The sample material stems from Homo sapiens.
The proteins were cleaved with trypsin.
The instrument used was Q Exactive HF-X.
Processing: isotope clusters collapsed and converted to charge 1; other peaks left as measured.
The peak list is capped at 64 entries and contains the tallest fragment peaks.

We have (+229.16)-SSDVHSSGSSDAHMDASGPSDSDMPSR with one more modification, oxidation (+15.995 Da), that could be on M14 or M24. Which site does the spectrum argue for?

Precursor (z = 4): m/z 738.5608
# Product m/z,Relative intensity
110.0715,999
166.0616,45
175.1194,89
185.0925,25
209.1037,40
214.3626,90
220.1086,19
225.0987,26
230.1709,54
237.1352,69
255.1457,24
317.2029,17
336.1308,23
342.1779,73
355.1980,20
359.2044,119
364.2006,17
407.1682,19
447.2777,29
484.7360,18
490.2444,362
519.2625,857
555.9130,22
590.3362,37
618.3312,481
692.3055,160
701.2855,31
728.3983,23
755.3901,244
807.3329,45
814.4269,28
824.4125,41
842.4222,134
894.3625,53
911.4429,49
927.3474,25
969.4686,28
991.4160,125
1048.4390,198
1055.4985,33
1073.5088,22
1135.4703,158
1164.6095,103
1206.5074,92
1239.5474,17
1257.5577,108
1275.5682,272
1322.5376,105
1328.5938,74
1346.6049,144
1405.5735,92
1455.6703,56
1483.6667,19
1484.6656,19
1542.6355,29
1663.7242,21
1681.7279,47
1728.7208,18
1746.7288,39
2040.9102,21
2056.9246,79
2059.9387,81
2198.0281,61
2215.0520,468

Placement on M14 fits y4+ at 490.2444, y6+ at 692.3055 and y10+ at 1048.4390; placement on M24 does not. Modification site M14, peptide (+229.16)-SSDVHSSGSSDAHM(+15.99)DASGPSDSDMPSR.

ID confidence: 99%
Fragment matches: 110.0715 is immonium H, 175.1194 is y1+, 185.0925 is int(PS), 209.1037 is int(AH), 225.0987 is int(HS), 230.1709 is cleaved tag, 237.1352 is int(VH), 317.2029 is b1+, 342.1779 is y3-NH3+, 359.2044 is y3+, 484.7360 is b8-H2O++, 490.2444 is y4+, 519.2625 is b3+, 590.3362 is a4+, 618.3312 is b4+, 692.3055 is y6+, 755.3901 is b5+, 807.3329 is y7+, 814.4269 is a6+, 824.4125 is b6-H2O+, 842.4222 is b6+, 894.3625 is y8+, 911.4429 is b7-H2O+, 991.4160 is y9+, 1048.4390 is y10+, 1055.4985 is b9-H2O+, 1073.5088 is b9+, 1135.4703 is y11+, 1206.5074 is y12+, 1257.5577 is b11-H2O+, 1275.5682 is b11+, 1328.5938 is b12-H2O+, 1346.6049 is b12+, 1455.6703 is a13+, 1483.6667 is b13+, 1484.6656 is b13+ 13C, 1681.7279 is b15-CH4SO+